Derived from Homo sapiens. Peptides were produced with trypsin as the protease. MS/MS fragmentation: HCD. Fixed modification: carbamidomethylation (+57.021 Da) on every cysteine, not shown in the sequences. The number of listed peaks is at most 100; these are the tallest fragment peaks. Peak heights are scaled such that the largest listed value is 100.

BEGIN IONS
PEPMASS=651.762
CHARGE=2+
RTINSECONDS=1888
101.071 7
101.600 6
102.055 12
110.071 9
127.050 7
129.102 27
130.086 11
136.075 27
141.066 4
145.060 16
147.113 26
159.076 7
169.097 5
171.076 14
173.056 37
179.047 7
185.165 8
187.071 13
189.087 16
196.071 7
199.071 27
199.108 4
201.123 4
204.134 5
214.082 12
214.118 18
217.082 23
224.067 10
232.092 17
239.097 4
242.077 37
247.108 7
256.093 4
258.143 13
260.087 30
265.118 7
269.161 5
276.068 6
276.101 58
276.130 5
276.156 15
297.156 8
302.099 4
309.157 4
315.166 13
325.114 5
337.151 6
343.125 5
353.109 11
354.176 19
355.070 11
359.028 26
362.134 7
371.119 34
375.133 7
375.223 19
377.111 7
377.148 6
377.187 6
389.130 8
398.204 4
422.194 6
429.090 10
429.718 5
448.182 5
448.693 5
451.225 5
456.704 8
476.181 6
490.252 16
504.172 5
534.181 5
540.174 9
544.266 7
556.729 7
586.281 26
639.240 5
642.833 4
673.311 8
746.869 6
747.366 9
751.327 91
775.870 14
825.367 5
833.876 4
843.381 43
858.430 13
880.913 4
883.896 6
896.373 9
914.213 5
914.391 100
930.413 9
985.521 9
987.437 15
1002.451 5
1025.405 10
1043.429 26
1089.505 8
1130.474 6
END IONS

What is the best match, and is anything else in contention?
#1 DGSEYTCDVEK, probability 99%

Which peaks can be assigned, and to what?
imm(E) 102.055; y1-H2O 129.102; y1-NH3 130.086; imm(Y) 136.075; a2 145.060; y1 147.113; b2 173.056; SE-CO internal 189.087; SE-H2O internal 199.071; SE internal 217.082; a3 232.092; b3-H2O 242.077; YT-H2O internal 247.108; y2-H2O 258.143; b3 260.087; YT internal 265.118; y2 276.156; b4-H2O 371.119; CDV internal 375.133; y3 375.223; TCD internal 377.111; b4 389.130; y7-H2O++ 448.693; TCDV internal 476.181; y4 490.252; CDVE internal 504.172; b5-H2O 534.181; YTCD internal 540.174; y9-H2O++ 556.729; y6 751.327; y7-H2O 896.373; y7 914.391; y8 1043.429; y9 1130.474